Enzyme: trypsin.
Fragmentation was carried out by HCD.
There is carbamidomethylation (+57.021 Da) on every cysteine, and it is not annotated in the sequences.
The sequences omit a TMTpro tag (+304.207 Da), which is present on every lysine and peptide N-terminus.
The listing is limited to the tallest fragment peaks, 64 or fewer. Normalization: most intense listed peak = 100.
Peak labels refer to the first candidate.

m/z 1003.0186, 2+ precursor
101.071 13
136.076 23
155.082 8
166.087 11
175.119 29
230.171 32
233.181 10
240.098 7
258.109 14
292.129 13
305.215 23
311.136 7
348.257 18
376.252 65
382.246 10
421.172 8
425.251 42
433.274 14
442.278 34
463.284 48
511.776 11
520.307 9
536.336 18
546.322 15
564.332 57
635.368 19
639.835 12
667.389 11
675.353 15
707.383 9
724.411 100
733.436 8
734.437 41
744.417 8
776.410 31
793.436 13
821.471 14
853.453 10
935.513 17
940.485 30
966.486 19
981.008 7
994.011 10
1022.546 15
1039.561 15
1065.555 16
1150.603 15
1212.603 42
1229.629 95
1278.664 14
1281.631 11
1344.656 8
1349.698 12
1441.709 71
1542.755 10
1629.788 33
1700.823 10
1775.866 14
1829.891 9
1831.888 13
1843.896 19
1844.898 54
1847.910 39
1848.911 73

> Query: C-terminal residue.
Arginine, written R.

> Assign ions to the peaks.
imm(Q) (101.071), int. GP (155.082), y1 (175.119), whole tag (305.215), a1 (348.257), b1 (376.252), y4-NH3 (425.251), y4 (442.278), b2 (463.284), a3 (536.336), b3-H2O (546.322), b3 (564.332), y6 (667.389), y7-NH3 (707.383), y7 (724.411), b5 (776.410), y8 (853.453), y9 (940.485), b6 (966.486), p-H2O(2+) (994.011), y10 (1039.561), b7 (1065.555), y11-NH3 (1212.603), y11 (1229.629), b9 (1281.631), y12 (1344.656), y13 (1441.709), y14 (1542.755), y15 (1629.788), b14-NH3 (1700.823)

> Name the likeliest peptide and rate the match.
ASTPDW(kyn)VSEGPQPGLR
ID confidence: 90%

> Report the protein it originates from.
Mitotic interactor and substrate of PLK1 (MISP, Q8IVT2, Homo sapiens), residues 375 to 390.

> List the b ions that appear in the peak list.
b1, b2, b3, b5, b6, b7 and b9.